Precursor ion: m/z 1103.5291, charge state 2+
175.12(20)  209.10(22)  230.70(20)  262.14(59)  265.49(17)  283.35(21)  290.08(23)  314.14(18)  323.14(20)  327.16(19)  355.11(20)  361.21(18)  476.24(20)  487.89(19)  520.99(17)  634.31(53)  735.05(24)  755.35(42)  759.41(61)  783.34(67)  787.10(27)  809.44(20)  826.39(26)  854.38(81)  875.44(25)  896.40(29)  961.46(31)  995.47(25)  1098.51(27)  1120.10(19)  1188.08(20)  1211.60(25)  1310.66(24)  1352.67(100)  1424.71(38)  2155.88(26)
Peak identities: 262.14 y(2), 361.21 y(3), 476.24 y(4), 634.31 y(6), 896.40 y(8), 995.47 y(9), 1352.67 y(12), 783.34 b(8), 854.38 b(9), 1098.51 b(11), 1211.60 b(12), 1310.66 b(13), 755.35 a(8), 826.39 a(9), 209.10 internal HA, 323.14 internal GGHA
Assignment: ASMELGGHAPFIVFDSADVDK, highly likely, 90%
Mods: none | Chemical formula: C98H148N24O32S | Theoretical neutral mass: 2205.0412 Da | Precursor mass error: +1.1 ppm | Explained intensity: 57% | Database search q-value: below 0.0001 | Protein match: Succinate-semialdehyde dehydrogenase (aldh5a1, A0A8P4K9X8) | Residues: 295-315 | Organism: Dicentrarchus labrax | Residues the ladder does not order: A1-H8, P10-F11, F14-D15, S16-A17, D20-K21

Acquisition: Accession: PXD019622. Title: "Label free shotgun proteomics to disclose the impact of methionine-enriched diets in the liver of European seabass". Origin (species): Dicentrarchus labrax. Recorded for this sample: material: liver; time: 85 days of feeding. For digestion, trypsin was used. MS instrument: Q Exactive.